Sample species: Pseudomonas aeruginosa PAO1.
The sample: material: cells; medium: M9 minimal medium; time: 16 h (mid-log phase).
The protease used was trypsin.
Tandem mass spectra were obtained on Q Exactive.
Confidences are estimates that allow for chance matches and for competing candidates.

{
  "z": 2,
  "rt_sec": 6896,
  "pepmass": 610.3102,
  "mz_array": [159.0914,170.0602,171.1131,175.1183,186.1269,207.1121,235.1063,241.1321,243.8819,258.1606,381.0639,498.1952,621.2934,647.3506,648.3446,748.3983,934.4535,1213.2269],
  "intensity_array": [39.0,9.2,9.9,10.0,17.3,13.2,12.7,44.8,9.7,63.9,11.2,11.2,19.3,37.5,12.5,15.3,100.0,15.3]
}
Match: WVGETPVEFR (confidence 90%)
Elemental formula: C57H82N14O16
Calculated mass: 1218.6033 Da
Mass error: +2.1 ppm
Protein match: Probable transcriptional regulator (PA4787, Q9HV21)
Protein positions: 316-325
Species: Pseudomonas aeruginosa
Measured neutral mass: 1218.606 Da
Matched peaks: y1 at 175.12, y5 at 647.35, y6 at 748.40, y8 at 934.45, a2 at 258.16, imm(W) at 159.09